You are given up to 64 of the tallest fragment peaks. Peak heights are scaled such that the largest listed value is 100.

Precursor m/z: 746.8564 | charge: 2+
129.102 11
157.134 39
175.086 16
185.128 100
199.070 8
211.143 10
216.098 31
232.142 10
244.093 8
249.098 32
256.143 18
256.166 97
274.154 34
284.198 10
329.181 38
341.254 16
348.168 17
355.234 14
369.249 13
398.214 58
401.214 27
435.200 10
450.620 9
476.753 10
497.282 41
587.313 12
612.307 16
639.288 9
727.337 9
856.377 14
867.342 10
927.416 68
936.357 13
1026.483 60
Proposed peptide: IAAIVAEDDVPS[Phospho]GR - firm, 99%
Formula: C60H102N17O25P | Calculated monoisotopic mass: 1491.6970 Da | Mass error: +0.8 ppm | Share of listed intensity explained: 65% | Bond coverage: 4 of 13 | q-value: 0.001 | Protein's organism: Klebsiella pneumoniae | Measured neutral mass: 1491.698 Da
Ions assigned: 157.134 a2; 185.128 b2; 232.142 y2; 256.166 b3; 284.198 int(AIV); 341.254 a4; 355.234 int(AAIV); 369.249 b4; 398.214 y4-H3PO4; 497.282 y5-H3PO4; 612.307 y6-H3PO4; 727.337 y7-H3PO4; 856.377 y8-H3PO4; 927.416 y9-H3PO4; 936.357 y8-H2O; 1026.483 y10-H3PO4

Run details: The biological material was derived from Klebsiella pneumoniae. Phosphoproteomics of bacteria using a phosphopeptide enrichment protocol designed to identify over 1000 phosphopeptides from a single bacterial sample, used to define serine/threonine phosphorylation motifs. Bacterial proteins digested, phosphopeptides enriched, analysed by LC-MS/MS on a TripleTOF 5600. Recorded for this sample: extract: phosphopeptide enrichment. Protein cleavage by trypsin. Acquisition instrument: TripleTOF 5600.